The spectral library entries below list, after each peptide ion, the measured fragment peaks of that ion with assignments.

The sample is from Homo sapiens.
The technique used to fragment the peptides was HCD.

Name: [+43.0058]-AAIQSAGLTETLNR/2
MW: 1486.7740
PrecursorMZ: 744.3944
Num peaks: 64
110.072 17
115.051 28 b1
120.081 18
129.102 43
130.087 8
136.076 100
143.118 5
147.113 18
157.133 23
169.134 6
173.129 5
175.119 33 y1
183.149 7
185.128 25
186.087 73 b2
197.128 7
199.108 5
228.135 7
234.023 7
242.150 17 int. AGL
249.159 28
254.150 8
258.146 6
266.149 5
271.176 27 a3
286.151 6
289.161 8 y2
299.062 14
299.171 43 b3
301.058 16
303.171 5
348.191 20
361.027 7
383.166 6
397.210 8
400.193 8
440.214 5
503.293 13 y4
518.284 7
540.314 17
586.812 5
632.337 12 y5
639.330 5
659.358 5
698.346 15
699.340 6
701.376 5
702.396 8
733.379 20 y6
736.408 25
736.900 25
903.491 45 y8
904.484 20
914.483 28
915.474 13
974.526 13 y9
975.513 6
987.508 5
1028.515 14
1061.561 42 y10
1062.548 16
1152.641 5
1172.576 14
1189.616 22 y11
Conf.: 0.99

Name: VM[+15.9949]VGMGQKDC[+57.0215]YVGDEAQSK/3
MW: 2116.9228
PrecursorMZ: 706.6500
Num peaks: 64
101.071 9 immonium Q
102.055 7 immonium E
110.072 13
115.087 3
120.081 7
127.051 3
129.066 3
129.102 100 y1-H2O
130.086 9 y1-NH3
136.076 32 immonium Y
141.066 2
141.102 3
145.061 2
147.112 11 y1
155.081 2
155.118 7
157.097 24
167.092 3
169.097 2
173.056 2
175.119 12
183.113 3 b2-CH4SO
186.087 3
188.104 2
195.112 3
198.087 2
199.072 3
200.102 2
201.087 3
201.124 3
204.135 3
216.097 3
216.134 4 y2-H2O
219.116 19 a2
223.107 3
226.118 3
234.145 17 y2
240.134 11
247.110 7 b2
275.104 2
302.099 6 int. GDE
304.132 25 int. M[+15.9949]VG
333.119 2
338.180 3
344.194 8 y3-H2O
345.177 10 y3-NH3
355.122 3
362.204 3 y3
373.135 6 int. GDEA
429.208 2 int. GQKD
433.240 13 y4
544.271 2 y5-H2O
562.285 11 y5
677.310 3 y6
723.327 2
734.332 32 y7
815.382 3 y8-H2O
833.396 15 y8
884.392 2
918.433 3
996.463 4 y9
1083.499 7
1198.522 3
1732.437 2
Conf.: 0.98